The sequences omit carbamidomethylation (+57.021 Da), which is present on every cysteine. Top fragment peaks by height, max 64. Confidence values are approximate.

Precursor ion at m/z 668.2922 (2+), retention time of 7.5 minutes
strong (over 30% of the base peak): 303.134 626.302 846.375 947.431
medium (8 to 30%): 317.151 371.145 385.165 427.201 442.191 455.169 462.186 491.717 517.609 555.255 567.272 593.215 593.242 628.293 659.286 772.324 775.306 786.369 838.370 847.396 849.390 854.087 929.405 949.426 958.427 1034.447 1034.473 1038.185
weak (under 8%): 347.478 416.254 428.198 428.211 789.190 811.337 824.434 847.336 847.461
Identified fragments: 846.375 = y7, 626.302 = y5, 947.431 = y8, 555.255 = y4, 1034.473 = y9, 427.201 = y3, 567.272 = y10++, 659.286 = parent-H2O++, 929.405 = y8-H2O, 772.324 = y6-NH3
Ranked matches:
* SDVSTGYAQDHR (prob. 99%)
Formula: C54H82N18O22
Monoisotopic mass: 1334.5851 Da
Mass error: -11.4 ppm
Explained intensity: 44%
Observed mass: 1334.570 Da
Termini: one end was not made by the enzyme

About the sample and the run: Peptides were produced with trypsin as the protease. Which instrument? timsTOF Pro.